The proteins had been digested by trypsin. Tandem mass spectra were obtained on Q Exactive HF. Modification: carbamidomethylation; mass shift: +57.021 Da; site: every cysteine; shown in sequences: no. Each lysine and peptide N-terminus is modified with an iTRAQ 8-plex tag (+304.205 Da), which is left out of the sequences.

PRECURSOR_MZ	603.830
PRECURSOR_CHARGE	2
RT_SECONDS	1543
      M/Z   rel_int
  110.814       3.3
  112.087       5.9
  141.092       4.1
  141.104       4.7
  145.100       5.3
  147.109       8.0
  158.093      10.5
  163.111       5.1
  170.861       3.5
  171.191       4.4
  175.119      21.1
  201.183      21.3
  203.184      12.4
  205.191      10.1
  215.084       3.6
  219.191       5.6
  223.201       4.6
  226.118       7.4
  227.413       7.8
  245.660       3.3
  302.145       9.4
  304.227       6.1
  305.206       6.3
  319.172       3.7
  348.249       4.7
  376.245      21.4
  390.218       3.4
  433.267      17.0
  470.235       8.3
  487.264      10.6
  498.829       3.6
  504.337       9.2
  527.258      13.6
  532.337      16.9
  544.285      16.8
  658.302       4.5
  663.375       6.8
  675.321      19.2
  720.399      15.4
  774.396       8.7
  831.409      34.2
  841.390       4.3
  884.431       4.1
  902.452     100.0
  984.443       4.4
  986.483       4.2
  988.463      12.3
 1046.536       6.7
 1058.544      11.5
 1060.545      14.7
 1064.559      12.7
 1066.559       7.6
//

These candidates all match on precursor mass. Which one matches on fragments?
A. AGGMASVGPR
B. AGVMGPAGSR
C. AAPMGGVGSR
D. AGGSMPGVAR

AGVMGPAGSR, candidate B.

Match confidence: 0.99
Peak identities: {"immonium R-NH3": 112.09, "y1-NH3": 158.09, "y1": 175.12, "int(GPA)": 226.12, "y3-NH3": 302.15, "y3": 319.17, "a1": 348.25, "b1": 376.25, "b2": 433.27, "y5-NH3": 470.24, "y5": 487.26, "a3": 504.34, "y6-NH3": 527.26, "b3": 532.34, "y6": 544.29, "y7-NH3": 658.30, "b4": 663.38, "y7": 675.32, "b5": 720.40, "y8": 774.40, "y9": 831.41}